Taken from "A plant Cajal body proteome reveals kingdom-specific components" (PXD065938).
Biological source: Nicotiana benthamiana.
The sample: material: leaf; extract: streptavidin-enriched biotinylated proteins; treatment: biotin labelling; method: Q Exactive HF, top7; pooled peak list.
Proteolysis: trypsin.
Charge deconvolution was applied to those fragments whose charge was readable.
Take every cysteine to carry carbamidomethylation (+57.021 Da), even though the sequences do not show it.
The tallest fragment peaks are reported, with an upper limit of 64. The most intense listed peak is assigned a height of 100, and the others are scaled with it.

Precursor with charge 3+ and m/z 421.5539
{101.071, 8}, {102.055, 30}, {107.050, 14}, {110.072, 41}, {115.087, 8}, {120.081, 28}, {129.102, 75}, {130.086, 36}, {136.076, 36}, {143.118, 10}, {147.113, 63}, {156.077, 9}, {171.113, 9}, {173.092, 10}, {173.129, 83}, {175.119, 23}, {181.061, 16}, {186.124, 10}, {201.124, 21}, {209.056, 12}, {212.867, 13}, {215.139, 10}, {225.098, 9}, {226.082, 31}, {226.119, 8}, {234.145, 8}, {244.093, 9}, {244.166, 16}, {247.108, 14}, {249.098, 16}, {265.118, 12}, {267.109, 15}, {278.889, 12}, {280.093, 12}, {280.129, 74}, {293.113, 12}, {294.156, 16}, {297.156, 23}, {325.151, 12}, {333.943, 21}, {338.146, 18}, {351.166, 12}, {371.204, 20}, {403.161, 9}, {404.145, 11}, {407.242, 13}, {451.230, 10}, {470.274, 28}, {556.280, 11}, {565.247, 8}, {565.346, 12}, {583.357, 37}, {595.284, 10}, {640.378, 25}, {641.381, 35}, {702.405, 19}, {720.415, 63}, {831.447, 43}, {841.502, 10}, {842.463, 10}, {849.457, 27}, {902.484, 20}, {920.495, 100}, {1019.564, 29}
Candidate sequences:
  ENVAEHLVSHK 0.99
PTMs: none | Formula: C54H87N17O18 | Calculated monoisotopic mass: 1261.6415 Da | Cleavages seen: 8 of 10 | Measured neutral mass: 1261.640 Da | Stretches of unproven order: E1-N2, S9-H10
What each peak is:
147.113: y1
371.204: y3
470.274: y4
583.357: y5
720.415: y6
849.457: y7
920.495: y8
1019.564: y9
244.093: b2
129.102: y1-H2O
130.086: y1-NH3
565.346: y5-H2O
702.405: y6-H2O
831.447: y7-H2O
902.484: y8-H2O
226.082: b2-H2O
325.151: b3-H2O
102.055: a1
143.118: int VA-CO
171.113: int VA
225.098: int SH
249.098: int EH-H2O
267.109: int EH
338.146: int AEH
451.230: int AEHL
110.072: immonium H